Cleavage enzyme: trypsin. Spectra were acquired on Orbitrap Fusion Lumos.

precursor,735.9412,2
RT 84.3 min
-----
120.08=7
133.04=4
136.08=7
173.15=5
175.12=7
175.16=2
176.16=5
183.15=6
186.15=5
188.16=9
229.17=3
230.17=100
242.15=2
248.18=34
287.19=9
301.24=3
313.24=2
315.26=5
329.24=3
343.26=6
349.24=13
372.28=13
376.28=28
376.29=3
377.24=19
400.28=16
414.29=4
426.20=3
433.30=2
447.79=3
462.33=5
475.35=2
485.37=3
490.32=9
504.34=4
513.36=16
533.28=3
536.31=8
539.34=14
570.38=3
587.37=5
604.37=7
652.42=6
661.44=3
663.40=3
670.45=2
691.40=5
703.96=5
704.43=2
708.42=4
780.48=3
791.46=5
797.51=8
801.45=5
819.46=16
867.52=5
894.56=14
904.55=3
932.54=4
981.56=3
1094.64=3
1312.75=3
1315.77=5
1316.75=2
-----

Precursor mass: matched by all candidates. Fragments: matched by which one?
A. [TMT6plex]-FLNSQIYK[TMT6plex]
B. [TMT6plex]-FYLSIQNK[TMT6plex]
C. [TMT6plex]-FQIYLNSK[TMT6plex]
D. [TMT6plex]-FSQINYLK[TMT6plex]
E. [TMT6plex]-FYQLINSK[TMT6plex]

Final answer: A, [TMT6plex]-FLNSQIYK[TMT6plex]. The b and y ion matches total 13 for A, 5 for B, 3 for C, 5 for D and 3 for E.

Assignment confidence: almost certain, 99%
Explained peaks:
| m/z | ion |
|---|---|
| 376.28 | y1+ |
| 539.34 | y2+ |
| 652.42 | y3+ |
| 780.48 | y4+ |
| 867.52 | y5+ |
| 981.56 | y6+ |
| 1094.64 | y7+ |
| 377.24 | b1+ |
| 490.32 | b2+ |
| 604.37 | b3+ |
| 691.40 | b4+ |
| 819.46 | b5+ |
| 932.54 | b6+ |
| 801.45 | b5-H2O+ |
| 349.24 | a1+ |
| 462.33 | a2+ |
| 663.40 | a4+ |
| 791.46 | a5+ |
| 904.55 | a6+ |
| 120.08 | immonium F |
| 136.08 | immonium Y |
| 230.17 | tag ion |